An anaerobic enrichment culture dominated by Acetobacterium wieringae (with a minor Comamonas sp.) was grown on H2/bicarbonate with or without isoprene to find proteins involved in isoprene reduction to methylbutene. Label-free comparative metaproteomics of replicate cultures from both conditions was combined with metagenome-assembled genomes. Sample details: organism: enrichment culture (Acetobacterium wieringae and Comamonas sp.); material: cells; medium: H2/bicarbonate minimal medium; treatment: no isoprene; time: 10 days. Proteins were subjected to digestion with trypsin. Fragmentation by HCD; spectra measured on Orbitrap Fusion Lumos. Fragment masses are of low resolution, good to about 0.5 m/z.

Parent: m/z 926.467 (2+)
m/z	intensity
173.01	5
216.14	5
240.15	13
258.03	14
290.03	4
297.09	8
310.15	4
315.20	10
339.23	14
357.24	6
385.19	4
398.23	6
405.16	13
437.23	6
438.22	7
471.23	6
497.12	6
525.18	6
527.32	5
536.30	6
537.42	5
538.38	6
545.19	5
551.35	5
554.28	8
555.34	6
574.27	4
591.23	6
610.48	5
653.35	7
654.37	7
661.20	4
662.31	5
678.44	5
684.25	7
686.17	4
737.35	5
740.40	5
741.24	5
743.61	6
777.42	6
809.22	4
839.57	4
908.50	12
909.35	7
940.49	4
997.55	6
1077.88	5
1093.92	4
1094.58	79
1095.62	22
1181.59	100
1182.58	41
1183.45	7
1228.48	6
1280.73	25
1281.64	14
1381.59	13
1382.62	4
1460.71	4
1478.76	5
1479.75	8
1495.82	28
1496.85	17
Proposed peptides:
1. GVTVNTVSPGYVGTDMVR (0.99)
Modified residues: none | Elemental formula: C79H130N22O27S | Calculated mass: 1850.9196 Da | Intensity explained: 68% | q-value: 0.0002 | Measured neutral mass: 1850.919 Da
Explained peaks:
* 405.16 = y3
* 678.44 = y6
* 777.42 = y7
* 940.49 = y8
* 997.55 = y9
* 1094.58 = y10
* 1181.59 = y11
* 1280.73 = y12
* 1381.59 = y13
* 1495.82 = y14
* 258.03 = b3
* 357.24 = b4
* 471.23 = b5
* 1478.76 = y14-NH3
* 240.15 = b3-H2O
* 339.23 = b4-H2O
* 554.28 = b6-H2O
* 653.35 = b7-H2O
* 654.37 = b7-NH3
* 740.40 = b8-H2O
* 1095.62 = y10 isotope
* 1182.58 = y11 isotope
* 1281.64 = y12 isotope
* 1382.62 = y13 isotope
* 1496.85 = y14 isotope